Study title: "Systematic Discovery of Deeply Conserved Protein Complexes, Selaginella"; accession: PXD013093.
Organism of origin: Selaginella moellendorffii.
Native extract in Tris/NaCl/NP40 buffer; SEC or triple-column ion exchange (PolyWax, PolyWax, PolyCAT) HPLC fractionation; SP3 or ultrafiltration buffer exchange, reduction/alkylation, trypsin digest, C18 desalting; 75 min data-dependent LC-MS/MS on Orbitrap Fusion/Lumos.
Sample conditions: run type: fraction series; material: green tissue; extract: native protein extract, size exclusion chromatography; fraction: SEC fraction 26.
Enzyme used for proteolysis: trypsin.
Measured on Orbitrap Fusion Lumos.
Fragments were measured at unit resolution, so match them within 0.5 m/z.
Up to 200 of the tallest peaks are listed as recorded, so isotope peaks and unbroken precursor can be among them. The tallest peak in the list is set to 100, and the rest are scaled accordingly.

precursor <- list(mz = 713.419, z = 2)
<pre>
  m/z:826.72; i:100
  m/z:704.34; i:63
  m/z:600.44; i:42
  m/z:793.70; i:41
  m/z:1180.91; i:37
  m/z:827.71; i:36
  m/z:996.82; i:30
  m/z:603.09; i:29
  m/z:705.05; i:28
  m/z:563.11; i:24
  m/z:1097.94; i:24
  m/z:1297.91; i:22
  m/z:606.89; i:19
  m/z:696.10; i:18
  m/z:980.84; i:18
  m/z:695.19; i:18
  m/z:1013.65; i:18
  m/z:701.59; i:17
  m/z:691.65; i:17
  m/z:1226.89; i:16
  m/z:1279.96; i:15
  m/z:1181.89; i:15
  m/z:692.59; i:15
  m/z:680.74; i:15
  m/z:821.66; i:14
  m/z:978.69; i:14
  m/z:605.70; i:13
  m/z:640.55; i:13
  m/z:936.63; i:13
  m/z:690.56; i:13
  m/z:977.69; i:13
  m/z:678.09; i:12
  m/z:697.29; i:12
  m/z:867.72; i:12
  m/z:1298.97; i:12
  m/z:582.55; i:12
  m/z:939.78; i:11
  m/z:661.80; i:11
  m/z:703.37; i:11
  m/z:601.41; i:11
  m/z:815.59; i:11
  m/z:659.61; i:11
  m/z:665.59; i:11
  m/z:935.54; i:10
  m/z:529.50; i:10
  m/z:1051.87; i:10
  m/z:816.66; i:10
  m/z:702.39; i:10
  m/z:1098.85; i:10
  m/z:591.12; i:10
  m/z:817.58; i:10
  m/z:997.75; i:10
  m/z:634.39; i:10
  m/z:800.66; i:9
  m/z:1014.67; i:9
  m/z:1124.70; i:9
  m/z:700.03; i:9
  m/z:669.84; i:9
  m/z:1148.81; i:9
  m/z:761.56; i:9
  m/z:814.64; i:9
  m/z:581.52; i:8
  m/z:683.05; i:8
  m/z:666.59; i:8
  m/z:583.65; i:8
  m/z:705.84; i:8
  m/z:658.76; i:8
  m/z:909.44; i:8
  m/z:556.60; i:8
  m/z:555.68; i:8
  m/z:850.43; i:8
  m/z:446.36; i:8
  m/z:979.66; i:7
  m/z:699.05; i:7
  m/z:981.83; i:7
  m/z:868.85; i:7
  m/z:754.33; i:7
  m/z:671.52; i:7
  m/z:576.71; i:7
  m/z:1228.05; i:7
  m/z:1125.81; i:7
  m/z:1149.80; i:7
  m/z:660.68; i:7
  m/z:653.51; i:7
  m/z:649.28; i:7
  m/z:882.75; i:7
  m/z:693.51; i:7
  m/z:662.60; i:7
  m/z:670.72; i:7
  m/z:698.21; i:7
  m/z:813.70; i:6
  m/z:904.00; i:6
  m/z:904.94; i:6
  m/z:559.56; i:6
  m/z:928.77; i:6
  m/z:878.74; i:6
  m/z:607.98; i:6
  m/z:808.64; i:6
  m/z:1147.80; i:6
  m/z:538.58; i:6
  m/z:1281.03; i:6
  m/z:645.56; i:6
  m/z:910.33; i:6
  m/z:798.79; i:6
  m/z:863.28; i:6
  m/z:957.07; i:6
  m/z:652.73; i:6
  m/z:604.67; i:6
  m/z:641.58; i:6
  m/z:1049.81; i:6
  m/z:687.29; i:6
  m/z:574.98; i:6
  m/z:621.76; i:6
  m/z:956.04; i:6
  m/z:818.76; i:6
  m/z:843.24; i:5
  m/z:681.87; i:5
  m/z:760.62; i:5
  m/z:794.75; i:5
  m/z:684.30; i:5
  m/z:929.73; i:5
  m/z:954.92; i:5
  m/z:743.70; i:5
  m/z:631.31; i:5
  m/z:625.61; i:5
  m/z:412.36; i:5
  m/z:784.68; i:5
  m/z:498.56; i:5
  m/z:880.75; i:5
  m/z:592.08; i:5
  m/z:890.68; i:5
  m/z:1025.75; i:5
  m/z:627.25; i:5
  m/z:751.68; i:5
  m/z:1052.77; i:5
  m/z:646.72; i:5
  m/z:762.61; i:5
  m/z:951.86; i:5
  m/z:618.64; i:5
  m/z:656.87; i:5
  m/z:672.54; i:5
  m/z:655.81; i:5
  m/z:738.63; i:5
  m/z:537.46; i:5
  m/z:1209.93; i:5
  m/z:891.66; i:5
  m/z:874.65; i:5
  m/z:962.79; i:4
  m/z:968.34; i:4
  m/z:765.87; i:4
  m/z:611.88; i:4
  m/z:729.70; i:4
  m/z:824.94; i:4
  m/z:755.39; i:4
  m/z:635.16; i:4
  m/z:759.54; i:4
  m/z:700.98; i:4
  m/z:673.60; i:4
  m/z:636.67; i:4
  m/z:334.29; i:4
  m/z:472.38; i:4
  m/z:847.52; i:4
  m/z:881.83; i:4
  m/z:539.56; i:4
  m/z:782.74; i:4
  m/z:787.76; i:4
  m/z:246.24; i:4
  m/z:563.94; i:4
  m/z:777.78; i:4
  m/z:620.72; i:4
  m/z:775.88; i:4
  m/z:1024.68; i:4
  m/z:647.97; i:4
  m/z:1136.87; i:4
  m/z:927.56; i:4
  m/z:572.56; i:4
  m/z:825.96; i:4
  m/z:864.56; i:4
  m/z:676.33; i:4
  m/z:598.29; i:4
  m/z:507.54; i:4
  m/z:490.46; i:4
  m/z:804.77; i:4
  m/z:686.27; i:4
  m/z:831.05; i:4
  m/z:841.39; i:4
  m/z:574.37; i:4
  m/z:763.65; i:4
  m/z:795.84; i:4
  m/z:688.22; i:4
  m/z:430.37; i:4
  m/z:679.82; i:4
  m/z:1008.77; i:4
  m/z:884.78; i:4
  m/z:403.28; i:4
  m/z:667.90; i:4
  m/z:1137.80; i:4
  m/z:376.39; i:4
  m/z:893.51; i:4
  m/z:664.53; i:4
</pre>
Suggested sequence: KAETGLPGLIAEVK (confidence 0.99)
Modified residues: none
Molecular formula: C64H112N16O20
Bonds covered: 12 of 13
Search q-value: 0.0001
Precursor neutral mass: 1424.823 Da
Ion assignments:
mz,ion
430.37,b4
446.36,y4
559.56,y5
572.56,a6
582.55,b6-H2O
600.44,b6
601.41,b6 iso1
640.55,b13++ or y13-H2O++
704.34,precursor-H2O++
729.70,y7
808.64,y8-H2O
826.72,y8
827.71,y8 iso1
867.72,b9
868.85,b9 iso1
939.78,y9
962.79,b10-H2O
980.84,b10
981.83,b10 iso1
996.82,y10
997.75,y10 iso1
1051.87,b11
1052.77,b11 iso1
1097.94,y11
1098.85,y11 iso1
1180.91,b12
1181.89,b12 iso1
1226.89,y12
1228.05,y12 iso1
1279.96,b13
1281.03,b13 iso1
1297.91,y13
1298.97,y13 iso1